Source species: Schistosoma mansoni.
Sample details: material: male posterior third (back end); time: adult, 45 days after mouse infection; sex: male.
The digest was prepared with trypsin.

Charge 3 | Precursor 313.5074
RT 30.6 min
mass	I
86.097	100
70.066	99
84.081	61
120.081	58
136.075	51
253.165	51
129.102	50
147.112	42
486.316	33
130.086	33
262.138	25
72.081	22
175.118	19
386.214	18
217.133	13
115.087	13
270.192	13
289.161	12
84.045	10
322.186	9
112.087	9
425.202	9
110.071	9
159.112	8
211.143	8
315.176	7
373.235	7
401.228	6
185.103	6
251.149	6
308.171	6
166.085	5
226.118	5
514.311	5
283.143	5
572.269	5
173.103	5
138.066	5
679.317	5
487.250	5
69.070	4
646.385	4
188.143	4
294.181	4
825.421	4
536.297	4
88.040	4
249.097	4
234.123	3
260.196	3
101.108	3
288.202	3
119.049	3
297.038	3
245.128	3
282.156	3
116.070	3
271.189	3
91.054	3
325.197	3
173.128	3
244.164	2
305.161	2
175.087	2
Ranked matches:
- LRPFYDK | 99%
PTMs: none
Theoretical neutral mass: 937.5022 Da
Precursor mass error: -1.9 ppm
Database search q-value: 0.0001
From protein: 40S ribosomal protein S6 (G4LXT2)
Protein positions: 24-30
Species: Schistosoma mansoni
Peak identities: imm. P = 70.066, imm. K-NH3 = 84.081, imm. L/I = 86.097, imm. D = 88.040, imm. K = 101.108, imm. R-NH3 = 112.087, imm. F = 120.081, y1-H2O = 129.102, y1-NH3 = 130.086, imm. Y = 136.075, y1 = 147.112, b3-H2O(2+) = 175.118, int. PF-CO = 217.133, int. PF = 245.128, b2-NH3 = 253.165, y2 = 262.138, b2 = 270.192, int. RPF = 401.228, y3 = 425.202, a4 = 486.316, b4 = 514.311, y4 = 572.269, y6 = 825.421